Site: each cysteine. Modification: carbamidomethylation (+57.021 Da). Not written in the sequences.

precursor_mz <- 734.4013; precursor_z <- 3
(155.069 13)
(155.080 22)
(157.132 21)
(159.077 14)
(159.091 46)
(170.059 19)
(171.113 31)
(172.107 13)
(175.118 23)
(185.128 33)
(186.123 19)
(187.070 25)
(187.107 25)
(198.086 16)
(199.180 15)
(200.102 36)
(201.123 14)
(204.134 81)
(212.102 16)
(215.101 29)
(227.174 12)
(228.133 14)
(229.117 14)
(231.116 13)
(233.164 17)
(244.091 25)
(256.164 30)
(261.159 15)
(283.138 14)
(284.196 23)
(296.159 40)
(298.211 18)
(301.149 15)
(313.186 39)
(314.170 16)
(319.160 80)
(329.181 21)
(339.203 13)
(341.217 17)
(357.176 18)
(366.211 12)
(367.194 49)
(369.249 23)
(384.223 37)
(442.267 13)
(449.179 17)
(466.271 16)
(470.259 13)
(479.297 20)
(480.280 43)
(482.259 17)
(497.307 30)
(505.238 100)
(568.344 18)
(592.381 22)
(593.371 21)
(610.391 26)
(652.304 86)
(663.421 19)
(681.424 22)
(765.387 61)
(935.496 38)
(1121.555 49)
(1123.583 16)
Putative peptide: QALALIAAGTGLGEGILFWDGK
Confidence: 0.99
Modifications: none | Elemental formula: C102H161N25O29 | Bond coverage: 13 of 21 | From protein: Glucokinase (glk, A0A0K2G7X1) | Protein's organism: Nitrospira moscoviensis
Ions assigned:
(155.069 13) [unknown]
(155.080 22) [unknown]
(157.132 21) [int. AL-CO]
(159.077 14) [int. GT]
(159.091 46) [Imm-W]
(170.059 19) [unknown]
(171.113 31) [int. GL]
(172.107 13) [a2]
(175.118 23) [unknown]
(185.128 33) [int. AL]
(186.123 19) [y2-H2O]
(187.070 25) [int. GE]
(187.107 25) [y2-NH3]
(198.086 16) [unknown]
(199.180 15) [int. LI-CO]
(200.102 36) [b2]
(201.123 14) [unknown]
(204.134 81) [y2]
(212.102 16) [unknown]
(215.101 29) [unknown]
(227.174 12) [int. LI]
(228.133 14) [int. GLG]
(229.117 14) [unknown]
(231.116 13) [unknown]
(233.164 17) [int. LF-CO]
(244.091 25) [int. GEG]
(256.164 30) [int. ALA]
(261.159 15) [int. LF]
(283.138 14) [unknown]
(284.196 23) [int. GIL]
(296.159 40) [b3-NH3]
(298.211 18) [int. LAL]
(301.149 15) [y3-H2O]
(313.186 39) [b3]
(314.170 16) [unknown]
(319.160 80) [y3]
(329.181 21) [int. GTGL]
(339.203 13) [unknown]
(341.217 17) [unknown]
(357.176 18) [int. GLGE]
(366.211 12) [b4-H2O]
(367.194 49) [b4-NH3]
(369.249 23) [int. ALAL]
(384.223 37) [b4]
(442.267 13) [unknown]
(449.179 17) [int. FWD]
(466.271 16) [unknown]
(470.259 13) [unknown]
(479.297 20) [b5-H2O]
(480.280 43) [b5-NH3]
(482.259 17) [unknown]
(497.307 30) [b5]
(505.238 100) [y4]
(568.344 18) [unknown]
(592.381 22) [b6-H2O]
(593.371 21) [unknown]
(610.391 26) [b6]
(652.304 86) [y5]
(663.421 19) [b7-H2O]
(681.424 22) [b7]
(765.387 61) [y6]
(935.496 38) [y8]
(1121.555 49) [y10]
(1123.583 16) [unknown]

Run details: Organism of origin: Nitrospira moscoviensis. Sample conditions: run type: fraction series; strain: M-1; genome: NZ_CP011801.1; material: cells; medium: NOB mineral salts medium with nitrite; setting: membrane bioreactor, steady state; extract: soluble protein fraction, high pH reversed-phase fractionated; fraction: high pH fraction 8. Digestion: trypsin. Instrument: Q Exactive.